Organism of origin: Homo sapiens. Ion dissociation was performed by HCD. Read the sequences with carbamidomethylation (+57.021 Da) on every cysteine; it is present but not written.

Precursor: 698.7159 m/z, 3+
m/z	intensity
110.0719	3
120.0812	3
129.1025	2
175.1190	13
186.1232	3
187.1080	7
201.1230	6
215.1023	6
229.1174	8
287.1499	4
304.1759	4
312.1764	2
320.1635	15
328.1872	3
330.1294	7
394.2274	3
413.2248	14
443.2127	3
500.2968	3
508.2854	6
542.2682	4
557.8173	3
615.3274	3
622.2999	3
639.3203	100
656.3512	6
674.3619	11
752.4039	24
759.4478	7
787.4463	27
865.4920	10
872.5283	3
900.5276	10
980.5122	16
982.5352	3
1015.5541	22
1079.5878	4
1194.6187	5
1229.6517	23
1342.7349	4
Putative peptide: FRPVSSIIDVDILPETHR (99%)
Formula: C94H152N26O28; Calculated mass: 2093.1269 Da; Backbone bonds with an ion: 14 of 17; Protein: Partitioning defective 6 homolog beta (PARD6B, Q9BYG5); Taxon: Homo sapiens
Peak identities:
110.0719	3	Imm-H
120.0812	3	Imm-F
129.1025	2	?
175.1190	13	y1
186.1232	3	?
187.1080	7	VS internal
201.1230	6	SI internal
215.1023	6	DV internal
229.1174	8	ID internal
287.1499	4	b2-NH3
304.1759	4	b2
312.1764	2	y2
320.1635	15	y5(2+)
328.1872	3	IDV internal
330.1294	7	DVD internal
394.2274	3	b7(2+)
413.2248	14	y3
443.2127	3	IDVD internal
500.2968	3	b4
508.2854	6	b9(2+)
542.2682	4	y4
557.8173	3	b10(2+)
615.3274	3	b11(2+)
622.2999	3	y5-NH3
639.3203	100	y5
656.3512	6	b6-H2O
674.3619	11	b6
752.4039	24	y6
759.4478	7	a7
787.4463	27	b7
865.4920	10	y7
872.5283	3	a8
900.5276	10	b8
980.5122	16	y8
982.5352	3	?
1015.5541	22	b9
1079.5878	4	y9
1194.6187	5	y10
1229.6517	23	b11
1342.7349	4	b12